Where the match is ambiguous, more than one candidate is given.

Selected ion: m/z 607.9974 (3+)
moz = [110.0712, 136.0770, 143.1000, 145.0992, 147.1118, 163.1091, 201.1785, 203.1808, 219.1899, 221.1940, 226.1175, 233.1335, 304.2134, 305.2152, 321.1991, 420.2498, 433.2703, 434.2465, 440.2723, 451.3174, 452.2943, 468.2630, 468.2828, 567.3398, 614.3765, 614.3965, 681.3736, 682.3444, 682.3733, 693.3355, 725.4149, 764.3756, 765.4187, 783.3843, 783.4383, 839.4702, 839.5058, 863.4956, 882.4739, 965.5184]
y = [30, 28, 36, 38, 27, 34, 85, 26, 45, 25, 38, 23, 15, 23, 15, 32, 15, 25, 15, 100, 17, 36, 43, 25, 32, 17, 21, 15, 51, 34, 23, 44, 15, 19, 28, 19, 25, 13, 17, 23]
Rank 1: (itraq8)-YVDTVTPQYK(itraq8) (prob. 0.99)
PTMs: an iTRAQ 8-plex tag on the N-terminus and an iTRAQ 8-plex tag on K10 | Precursor error: -23.6 ppm | Bond coverage: 8 of 9 | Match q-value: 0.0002 | Protein's organism: Arachis hypogaea | Observed mass: 1820.970 Da | Order taken from the database: P7-Q8
Peaks accounted for:
136.0770 → immonium Y
305.2152 → cleaved tag
420.2498 → y4++
440.2723 → a1
451.3174 → y1
468.2828 → b1
567.3398 → b2
614.3765 → y2
682.3733 → b3
725.4149 → y3-NH3
765.4187 → b4-H2O
783.4383 → b4
839.5058 → y4
882.4739 → b5
965.5184 → b6-H2O

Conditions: Biological source: Arachis hypogaea. Experimental condition: run type: fraction series; material: shell; extract: high-pH reversed-phase peptide fraction; itraq channels: mixed treatment conditions. The enzyme used for digestion was trypsin. Acquired on TripleTOF 5600.